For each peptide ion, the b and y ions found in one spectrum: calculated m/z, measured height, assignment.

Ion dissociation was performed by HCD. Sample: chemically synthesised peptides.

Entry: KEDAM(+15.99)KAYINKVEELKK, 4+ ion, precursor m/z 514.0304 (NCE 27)
(147.1128, 70.0%) "y1"
(258.1448, 5.0%) "b2"
(275.2078, 10.0%) "y2"
(296.1258, 5.0%) "b5 2+"
(323.6921, 2.5%) "y5 2+"
(360.1733, 12.5%) "b6 2+"
(373.1718, 32.5%) "b3"
(373.2263, 42.5%) "y6 2+"
(388.2918, 15.0%) "y3"
(395.6918, 45.0%) "b7 2+"
(421.9151, 2.5%) "y10 3+"
(436.8921, 2.5%) "b11 3+"
(444.2089, 15.0%) "b4"
(445.5941, 22.5%) "y11 3+"
(469.9149, 40.0%) "b12 3+"
(477.2235, 12.5%) "b8 2+"
(488.2924, 12.5%) "y12 3+"
(512.9291, 7.5%) "b13 3+"
(517.3344, 22.5%) "y4"
(533.7655, 10.0%) "b9 2+"
(537.3043, 2.5%) "y13 3+"
(550.8373, 40.0%) "y9 2+"
(555.9432, 5.0%) "b14 3+"
(560.9833, 50.0%) "y14 3+"
(590.7870, 12.5%) "b10 2+"
(591.2443, 17.5%) "b5"
(599.3256, 40.0%) "y15 3+"
(632.3690, 90.0%) "y10 2+"
(636.3363, 62.5%) "b16 3+"
(642.3398, 100.0%) "y16 3+"
(646.3770, 72.5%) "y5"
(654.8345, 35.0%) "b11 2+"
(667.8876, 55.0%) "y11 2+"
(704.3687, 2.5%) "b12 2+"
(719.3392, 12.5%) "b6"
(731.9351, 12.5%) "y12 2+"
(745.4454, 30.0%) "y6"
(833.4113, 5.0%) "b14 2+"
(889.9533, 17.5%) "b15 2+"
(987.5833, 5.0%) "y8"

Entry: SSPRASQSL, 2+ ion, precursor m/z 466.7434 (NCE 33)
(132.1019, 53.0%) "y1"
(175.0713, 45.0%) "b2"
(219.1339, 62.0%) "y2"
(357.6801, 2.0%) "b7 2+"
(379.7114, 5.0%) "y7 2+"
(401.1961, 3.0%) "b8 2+"
(428.2252, 8.0%) "b4"
(499.2623, 7.0%) "b5"
(505.2617, 1.0%) "y5"
(586.2944, 19.0%) "b6"
(661.3628, 5.0%) "y6"
(714.3529, 79.0%) "b7"
(758.4155, 100.0%) "y7"
(801.3849, 37.0%) "b8"
(845.4476, 2.0%) "y8"

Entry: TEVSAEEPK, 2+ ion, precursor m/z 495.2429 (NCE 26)
(147.1128, 1.0%) "y1"
(231.0975, 100.0%) "b2"
(244.1656, 20.0%) "y2"
(330.1660, 11.0%) "b3"
(330.6636, 1.0%) "y6 2+"
(373.2082, 3.0%) "y3"
(380.1978, 8.0%) "y7 2+"
(488.2351, 2.0%) "b5"
(502.2508, 9.0%) "y4"
(573.2878, 21.0%) "y5"
(660.3199, 65.0%) "y6"
(759.3883, 97.0%) "y7"
(888.4309, 5.0%) "y8"

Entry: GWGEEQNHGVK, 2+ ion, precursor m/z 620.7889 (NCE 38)
(147.1128, 33.0%) "y1"
(244.1080, 77.0%) "b2"
(246.1812, 6.0%) "y2"
(301.1295, 13.0%) "b3"
(303.2027, 34.0%) "y3"
(440.2616, 41.0%) "y4"
(499.2385, 14.0%) "y9 2+"
(554.3045, 24.0%) "y5"
(682.3631, 18.0%) "y6"
(811.4057, 37.0%) "y7"
(940.4483, 15.0%) "y8"
(995.3966, 6.0%) "b9"
(997.4697, 100.0%) "y9"

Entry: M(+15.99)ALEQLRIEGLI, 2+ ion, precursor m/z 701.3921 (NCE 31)
(132.1019, 22.0%) "y1"
(219.0798, 86.0%) "b2"
(245.1860, 27.0%) "y2"
(302.2074, 8.0%) "y3"
(332.1638, 85.0%) "b3"
(429.7287, 21.0%) "b7 2+"
(461.2065, 15.0%) "b4"
(550.7921, 9.0%) "b9 2+"
(579.3028, 49.0%) "b10 2+"
(589.2650, 6.0%) "b5"
(635.8448, 6.0%) "b11 2+"
(700.4352, 33.0%) "y6"
(813.5193, 37.0%) "y7"
(858.4502, 13.0%) "b7"
(941.5778, 56.0%) "y8"
(971.5342, 12.0%) "b8"
(1070.6205, 100.0%) "y9"
(1100.5769, 30.0%) "b9"
(1157.5983, 52.0%) "b10"
(1183.7045, 78.0%) "y10"
(1254.7416, 13.0%) "y11"
(1270.6824, 17.0%) "b11"

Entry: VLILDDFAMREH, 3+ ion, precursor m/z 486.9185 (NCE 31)
(156.0768, 55.0%) "y1"
(213.1598, 92.0%) "b2"
(285.1194, 6.0%) "y2"
(322.1527, 2.0%) "y5 2+"
(326.2438, 8.0%) "b3"
(395.6869, 17.0%) "y6 2+"
(441.2205, 20.0%) "y3"
(453.2003, 26.0%) "y7 2+"
(510.7138, 52.0%) "y8 2+"
(567.2559, 100.0%) "y9 2+"
(572.2609, 38.0%) "y4"
(623.7979, 63.0%) "y10 2+"
(643.2980, 53.0%) "y5"
(669.3818, 2.0%) "b6"
(680.3399, 12.0%) "y11 2+"
(790.3665, 38.0%) "y6"
(905.3934, 36.0%) "y7"
(1020.4203, 82.0%) "y8"
(1133.5044, 30.0%) "y9"

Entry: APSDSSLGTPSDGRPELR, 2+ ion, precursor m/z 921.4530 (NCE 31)
(175.1190, 21.4%) "y1"
(288.2030, 35.7%) "y2"
(514.2984, 21.4%) "y4"
(727.4210, 64.3%) "y6"
(736.3786, 100.0%) "y14 2+"
(793.8921, 7.1%) "y15 2+"
(816.3734, 7.1%) "b9"
(837.4081, 7.1%) "y16 2+"
(913.4261, 7.1%) "b10"
(1026.5327, 14.3%) "y9"
(1115.4851, 21.4%) "b12"
(1328.6077, 7.1%) "b14"
(1554.7030, 14.3%) "b16"

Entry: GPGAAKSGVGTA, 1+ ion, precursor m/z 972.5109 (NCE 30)
(212.1030, 9.0%) "b3"
(283.1401, 27.0%) "b4"
(354.1772, 79.0%) "b5"
(482.2722, 48.0%) "b6"
(569.3042, 43.0%) "b7"
(619.3409, 48.0%) "y7"
(626.3256, 31.0%) "b8"
(690.3781, 27.0%) "y8"
(725.3940, 100.0%) "b9"
(782.4155, 28.0%) "b10"
(818.4366, 17.0%) "y10"
(883.4632, 29.0%) "b11"

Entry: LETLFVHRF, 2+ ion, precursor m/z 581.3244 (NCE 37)
(166.0863, 41.0%) "y1"
(243.1339, 58.0%) "b2"
(279.6610, 5.0%) "y4 2+"
(322.1874, 17.0%) "y2"
(344.1816, 24.0%) "b3"
(353.1952, 7.0%) "y5 2+"
(459.2463, 37.0%) "y3"
(558.3147, 70.0%) "y4"
(705.3831, 100.0%) "y5"
(818.4672, 38.0%) "y6"
(919.5148, 70.0%) "y7"
(1048.5575, 18.0%) "y8"

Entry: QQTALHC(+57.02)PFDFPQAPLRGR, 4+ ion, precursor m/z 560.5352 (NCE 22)
(175.1190, 4.4%) "y1"
(257.1244, 5.9%) "b2"
(298.8471, 7.4%) "y8 3+"
(340.1797, 2.9%) "b6 2+"
(347.8699, 5.9%) "y9 3+"
(399.2407, 1.5%) "y7 2+"
(420.1951, 14.7%) "b7 2+"
(447.7670, 60.3%) "y8 2+"
(467.5860, 25.0%) "y12 3+"
(520.9295, 19.1%) "y13 3+"
(521.3013, 50.0%) "y9 2+"
(542.2933, 16.2%) "b5"
(566.6158, 33.8%) "y14 3+"
(578.8147, 83.8%) "y10 2+"
(604.3105, 52.9%) "y15 3+"
(627.9896, 58.8%) "y16 3+"
(652.3489, 14.7%) "y11 2+"
(661.6721, 100.0%) "y17 3+"
(679.3522, 2.9%) "b6"
(700.8753, 88.2%) "y12 2+"
(704.3583, 4.4%) "y18 3+"
(780.8906, 16.2%) "y13 2+"

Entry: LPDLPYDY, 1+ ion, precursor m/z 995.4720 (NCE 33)
(182.0812, 2.0%) "y1"
(211.1441, 9.0%) "b2"
(297.1081, 6.0%) "y2"
(326.1711, 100.0%) "b3"
(439.2551, 20.0%) "b4"
(460.1714, 10.0%) "y3"
(536.3079, 4.0%) "b5"
(557.2242, 65.0%) "y4"
(670.3083, 9.0%) "y5"
(699.3712, 2.0%) "b6"
(814.3981, 5.0%) "b7"
(882.3880, 6.0%) "y7"

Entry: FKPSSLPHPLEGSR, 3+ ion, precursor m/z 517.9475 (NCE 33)
(175.1190, 5.0%) "y1"
(276.1707, 23.0%) "b2"
(319.1725, 11.0%) "y3"
(329.6796, 13.0%) "y6 2+"
(398.2090, 7.0%) "y7 2+"
(446.7354, 26.0%) "y8 2+"
(447.7452, 3.0%) "b8 2+"
(448.2150, 8.0%) "y4"
(503.2774, 4.0%) "y9 2+"
(546.7935, 9.0%) "y10 2+"
(547.2875, 4.0%) "b5"
(561.2991, 6.0%) "y5"
(590.3094, 18.0%) "y11 2+"
(638.8359, 95.0%) "y12 2+"
(658.3519, 76.0%) "y6"
(660.3715, 4.0%) "b6"
(795.4108, 13.0%) "y7"
(892.4636, 100.0%) "y8"
(894.4832, 10.0%) "b8"
(1005.5476, 3.0%) "y9"
(1092.5796, 6.0%) "y10"
(1179.6117, 6.0%) "y11"

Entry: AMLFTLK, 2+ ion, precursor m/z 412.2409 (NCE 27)
(147.1128, 7.0%) "y1"
(203.0849, 27.0%) "b2"
(260.1969, 11.0%) "y2"
(311.2021, 2.0%) "y5 2+"
(316.1689, 3.0%) "b3"
(361.2445, 17.0%) "y3"
(376.7224, 2.0%) "y6 2+"
(508.3130, 32.0%) "y4"
(621.3970, 100.0%) "y5"
(752.4375, 16.0%) "y6"

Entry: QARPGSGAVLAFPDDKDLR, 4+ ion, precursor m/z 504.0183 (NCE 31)
(175.1190, 12.0%) "y1"
(266.1661, 4.0%) "y4 2+"
(288.2030, 70.0%) "y2"
(323.6796, 9.0%) "y5 2+"
(327.6695, 4.0%) "b7 2+"
(363.1881, 14.0%) "b8 2+"
(381.1931, 2.0%) "y6 2+"
(397.2119, 3.0%) "y10 3+"
(403.2299, 7.0%) "y3"
(412.7223, 11.0%) "b9 2+"
(429.7194, 100.0%) "y7 2+"
(469.2643, 5.0%) "b10 2+"
(503.2536, 41.0%) "y8 2+"
(531.3250, 8.0%) "y4"
(538.7722, 22.0%) "y9 2+"
(578.3171, 2.0%) "b12 2+"
(595.3142, 32.0%) "y10 2+"
(597.3104, 3.0%) "b6"
(605.3234, 6.0%) "y17 3+"
(644.8484, 4.0%) "y11 2+"
(646.3519, 18.0%) "y5"
(654.3318, 12.0%) "b7"
(725.3689, 36.0%) "b8"
(761.3788, 20.0%) "y6"
(824.4373, 21.0%) "b9"
(858.4316, 77.0%) "y7"
(1005.5000, 9.0%) "y8"
(1008.5585, 2.0%) "b11"
(1076.5371, 9.0%) "y9"